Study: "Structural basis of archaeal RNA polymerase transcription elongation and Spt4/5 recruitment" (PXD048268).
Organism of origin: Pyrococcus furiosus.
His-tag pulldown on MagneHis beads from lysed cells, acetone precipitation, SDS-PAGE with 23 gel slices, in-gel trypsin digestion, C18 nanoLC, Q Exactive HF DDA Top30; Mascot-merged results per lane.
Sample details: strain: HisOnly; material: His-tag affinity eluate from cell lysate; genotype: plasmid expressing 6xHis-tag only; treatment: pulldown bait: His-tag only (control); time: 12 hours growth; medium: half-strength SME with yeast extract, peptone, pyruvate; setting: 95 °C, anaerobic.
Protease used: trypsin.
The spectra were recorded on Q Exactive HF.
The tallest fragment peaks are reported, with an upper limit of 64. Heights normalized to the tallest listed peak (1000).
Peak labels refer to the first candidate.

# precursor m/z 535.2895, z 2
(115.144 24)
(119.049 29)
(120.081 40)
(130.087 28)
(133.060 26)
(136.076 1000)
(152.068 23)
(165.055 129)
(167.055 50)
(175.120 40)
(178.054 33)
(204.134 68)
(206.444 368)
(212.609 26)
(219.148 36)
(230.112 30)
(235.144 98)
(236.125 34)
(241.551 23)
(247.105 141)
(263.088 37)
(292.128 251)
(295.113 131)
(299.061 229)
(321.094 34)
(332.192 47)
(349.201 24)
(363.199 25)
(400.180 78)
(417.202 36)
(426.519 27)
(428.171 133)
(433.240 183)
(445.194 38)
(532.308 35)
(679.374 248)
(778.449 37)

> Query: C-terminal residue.
Residue: lysine (K).

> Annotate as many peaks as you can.
y2 = 204.134, y3 = 332.192, y4 = 433.240, y5 = 532.308, y6 = 679.374, y7 = 778.449, b3 = 292.128, y1-NH3 = 130.087, internal TQ = 230.112, immonium F = 120.081, immonium Y = 136.076

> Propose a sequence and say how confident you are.
GAYVFVTQGK
Confidence: near certain
Also possible: -